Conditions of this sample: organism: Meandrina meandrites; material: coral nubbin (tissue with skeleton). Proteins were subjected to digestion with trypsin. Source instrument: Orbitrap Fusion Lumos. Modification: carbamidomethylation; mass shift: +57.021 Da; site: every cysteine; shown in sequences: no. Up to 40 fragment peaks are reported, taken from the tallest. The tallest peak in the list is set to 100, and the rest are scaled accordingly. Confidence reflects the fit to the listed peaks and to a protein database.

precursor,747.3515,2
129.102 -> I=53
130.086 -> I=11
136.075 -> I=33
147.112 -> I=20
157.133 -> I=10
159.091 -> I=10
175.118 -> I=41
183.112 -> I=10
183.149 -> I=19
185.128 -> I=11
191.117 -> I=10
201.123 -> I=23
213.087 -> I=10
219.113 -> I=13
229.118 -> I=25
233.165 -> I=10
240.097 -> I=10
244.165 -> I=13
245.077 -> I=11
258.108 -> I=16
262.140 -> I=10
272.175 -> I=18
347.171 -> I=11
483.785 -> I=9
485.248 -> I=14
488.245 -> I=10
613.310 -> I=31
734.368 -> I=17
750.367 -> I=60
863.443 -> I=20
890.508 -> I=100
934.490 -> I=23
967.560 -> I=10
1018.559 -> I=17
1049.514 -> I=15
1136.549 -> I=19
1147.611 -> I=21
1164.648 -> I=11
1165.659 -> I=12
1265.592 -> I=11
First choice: LDESN[Deamidated]ALHQFYR [0.99]
Theoretical neutral mass: 1492.6947 Da; Error: -4.2 ppm; Bonds covered: 9 of 11; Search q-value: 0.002; Neutral mass: 1492.688 Da; Stretches of unproven order: L1-D2, F10-Y11
Assignments:
immonium Y: 136.075
y1: 175.118
a2: 201.123
b2: 229.118
y3: 485.248
y4: 613.310
y5: 750.367
y6: 863.443
y7: 934.490
y8: 1049.514
y9: 1136.549
y10: 1265.592